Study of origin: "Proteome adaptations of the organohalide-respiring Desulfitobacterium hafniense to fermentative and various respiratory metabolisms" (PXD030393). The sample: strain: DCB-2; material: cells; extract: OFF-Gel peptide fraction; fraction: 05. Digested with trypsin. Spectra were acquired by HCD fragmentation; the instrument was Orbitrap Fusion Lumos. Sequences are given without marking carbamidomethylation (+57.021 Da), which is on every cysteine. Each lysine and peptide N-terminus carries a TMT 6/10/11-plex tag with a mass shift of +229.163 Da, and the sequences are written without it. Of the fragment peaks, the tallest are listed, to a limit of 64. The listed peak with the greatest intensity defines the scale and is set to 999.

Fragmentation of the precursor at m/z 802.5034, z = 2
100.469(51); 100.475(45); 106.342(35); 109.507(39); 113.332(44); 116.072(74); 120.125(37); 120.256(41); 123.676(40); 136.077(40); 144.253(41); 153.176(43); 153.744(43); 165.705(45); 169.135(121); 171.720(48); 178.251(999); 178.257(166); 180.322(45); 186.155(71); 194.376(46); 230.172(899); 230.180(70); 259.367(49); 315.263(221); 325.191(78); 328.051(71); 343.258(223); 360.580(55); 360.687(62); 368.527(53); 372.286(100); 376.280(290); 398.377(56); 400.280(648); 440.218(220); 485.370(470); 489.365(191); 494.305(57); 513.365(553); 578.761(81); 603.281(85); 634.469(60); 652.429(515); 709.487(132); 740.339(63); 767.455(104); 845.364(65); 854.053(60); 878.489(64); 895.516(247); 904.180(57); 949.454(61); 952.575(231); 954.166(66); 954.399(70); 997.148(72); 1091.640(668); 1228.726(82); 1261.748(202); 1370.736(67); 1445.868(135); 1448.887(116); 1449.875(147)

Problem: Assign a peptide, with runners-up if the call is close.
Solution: LGLPVQDYLK (99%)

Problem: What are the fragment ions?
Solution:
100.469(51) [n/a]; 100.475(45) [n/a]; 106.342(35) [n/a]; 109.507(39) [n/a]; 113.332(44) [n/a]; 116.072(74) [n/a]; 120.125(37) [n/a]; 120.256(41) [n/a]; 123.676(40) [n/a]; 136.077(40) [immonium Y]; 144.253(41) [n/a]; 153.176(43) [n/a]; 153.744(43) [n/a]; 165.705(45) [n/a]; 169.135(121) [n/a]; 171.720(48) [n/a]; 178.251(999) [n/a]; 178.257(166) [n/a]; 180.322(45) [n/a]; 186.155(71) [n/a]; 194.376(46) [n/a]; 230.172(899) [cleaved tag]; 230.180(70) [n/a]; 259.367(49) [n/a]; 315.263(221) [a1]; 325.191(78) [int. PVQ]; 328.051(71) [n/a]; 343.258(223) [b1]; 360.580(55) [n/a]; 360.687(62) [n/a]; 368.527(53) [n/a]; 372.286(100) [a2]; 376.280(290) [y1]; 398.377(56) [n/a]; 400.280(648) [b2]; 440.218(220) [int. PVQD]; 485.370(470) [a3]; 489.365(191) [y2]; 494.305(57) [n/a]; 513.365(553) [b3]; 578.761(81) [n/a]; 603.281(85) [int. PVQDY]; 634.469(60) [n/a]; 652.429(515) [y3]; 709.487(132) [b5]; 740.339(63) [n/a]; 767.455(104) [y4]; 845.364(65) [n/a]; 854.053(60) [n/a]; 878.489(64) [y5-NH3]; 895.516(247) [y5]; 904.180(57) [n/a]; 949.454(61) [n/a]; 952.575(231) [b7]; 954.166(66) [n/a]; 954.399(70) [n/a]; 997.148(72) [n/a]; 1091.640(668) [y7]; 1228.726(82) [b9]; 1261.748(202) [y9]; 1370.736(67) [n/a]; 1445.868(135) [n/a]; 1448.887(116) [n/a]; 1449.875(147) [n/a]

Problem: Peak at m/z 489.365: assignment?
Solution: That's y2 at m/z 489.365, in other words the last 2 residues (LK), charge 1+.